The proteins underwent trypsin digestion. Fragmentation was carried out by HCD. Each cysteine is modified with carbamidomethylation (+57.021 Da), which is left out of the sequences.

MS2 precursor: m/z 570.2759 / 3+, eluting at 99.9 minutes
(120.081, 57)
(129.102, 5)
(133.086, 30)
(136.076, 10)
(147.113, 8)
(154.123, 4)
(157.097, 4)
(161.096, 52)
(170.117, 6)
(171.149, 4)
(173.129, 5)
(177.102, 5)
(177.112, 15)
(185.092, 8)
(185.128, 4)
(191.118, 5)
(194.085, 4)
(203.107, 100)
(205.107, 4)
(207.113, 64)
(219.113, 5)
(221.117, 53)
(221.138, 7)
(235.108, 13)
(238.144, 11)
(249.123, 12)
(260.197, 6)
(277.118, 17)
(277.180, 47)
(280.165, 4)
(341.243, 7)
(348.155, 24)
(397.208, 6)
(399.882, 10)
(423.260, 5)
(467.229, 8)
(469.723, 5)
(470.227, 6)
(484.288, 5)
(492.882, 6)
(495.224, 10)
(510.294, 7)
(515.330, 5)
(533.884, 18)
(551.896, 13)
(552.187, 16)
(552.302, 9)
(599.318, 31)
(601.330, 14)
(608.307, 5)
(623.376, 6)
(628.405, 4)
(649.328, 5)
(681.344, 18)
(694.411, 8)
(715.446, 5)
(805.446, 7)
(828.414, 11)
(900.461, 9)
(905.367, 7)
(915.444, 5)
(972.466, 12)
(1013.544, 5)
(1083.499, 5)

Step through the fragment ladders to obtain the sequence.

The 3+ precursor ion, m/z 570.2759, has neutral mass 1707.806 Da.

Take water plus a proton (19.018) as the start and read the y series from the C-terminus:
y1 147.113: +128.095 = K
y2 260.197: +113.084 = L/I
y3 423.260: +163.063 = Y
y4 552.302: +129.042 = E
y5 681.344: +129.042 = E
y6 828.414: +147.070 = F
y7 915.444: +87.030 = S
y8 972.466: +57.022 = G
Interval from the last y ion to the full peptide (MH+): 736.35 = a stretch of undetermined residues

Reading the b ions from the N-terminus, with a proton (1.007) as the start:
b2 277.118: +276.111 = possibly E + F (order not shown)
b3 348.155: +71.037 = A
b4 495.224: +147.069 = F
b5 608.307: +113.083 = L/I

Given the precursor mass, the b ion at 608.307 and the y ion at 972.466 break bonds that are 129.05 apart: E

These steps get as far as <276.111>AFLEGSFEEYLK, leaving the gaps open. Mass does not tell L from I, so L stands for either.

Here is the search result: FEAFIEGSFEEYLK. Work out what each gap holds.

FE accounts for the 276.111 gap (calc. 276.111).
Total: 1707.803 Da calculated, 1707.806 Da from the precursor.

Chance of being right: 0.99
Labelled peaks: [(120.081, "F immonium"), (348.155, "b3"), (681.344, "y5"), (277.118, "b2"), (249.123, "a2"), (972.466, "y8"), (828.414, "y6"), (136.076, "Y immonium"), (495.224, "b4"), (552.302, "y4"), (467.229, "a4"), (147.113, "y1"), (260.197, "y2"), (423.260, "y3"), (129.102, "y1-H2O"), (608.307, "b5"), (1083.499, "y9-H2O"), (915.444, "y7")]